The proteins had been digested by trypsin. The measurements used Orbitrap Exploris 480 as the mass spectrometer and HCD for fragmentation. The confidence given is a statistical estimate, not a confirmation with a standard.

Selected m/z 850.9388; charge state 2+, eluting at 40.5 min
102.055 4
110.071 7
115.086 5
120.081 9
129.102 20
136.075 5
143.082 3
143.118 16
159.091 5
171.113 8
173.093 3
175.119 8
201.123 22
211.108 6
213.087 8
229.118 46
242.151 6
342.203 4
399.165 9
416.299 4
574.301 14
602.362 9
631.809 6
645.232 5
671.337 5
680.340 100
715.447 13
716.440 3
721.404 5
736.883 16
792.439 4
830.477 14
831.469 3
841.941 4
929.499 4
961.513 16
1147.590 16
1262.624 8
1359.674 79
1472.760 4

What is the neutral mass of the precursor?
1699.863 Da, which is the difference m/z − 1.00728 multiplied by 2.

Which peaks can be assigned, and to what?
[(680.340, "y11²⁺"), (1359.674, "y11"), (229.118, "b2"), (201.123, "a2"), (736.883, "y12²⁺"), (143.118, "int. LG-CO"), (961.513, "y8"), (1147.590, "y9"), (830.477, "y7"), (574.301, "y9²⁺"), (715.447, "y6"), (399.165, "int. PDW"), (602.362, "y5"), (1262.624, "y10"), (171.113, "int. LG"), (175.119, "y1"), (213.087, "int. PD"), (211.108, "b2-H2O"), (631.809, "y10²⁺"), (671.337, "y11-H2O²⁺"), (645.232, "int. PDWMD"), (159.091, "Imm-W"), (102.055, "a1"), (1472.760, "y12"), (342.203, "b3"), (841.941, "prec-H2O²⁺"), (416.299, "y3")]

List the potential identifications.
EVIPDWMDLGEKLR
Certainty: near certain
Other possibilities: none

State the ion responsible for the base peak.
It is y11²⁺ at m/z 680.340: the last 11 residues (PDWMDLGEKLR), charge 2+.

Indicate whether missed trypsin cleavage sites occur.
1 in total, after K12.

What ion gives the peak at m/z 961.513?
m/z 961.513 is due to y8, that is, the last 8 residues (MDLGEKLR), charge 1+.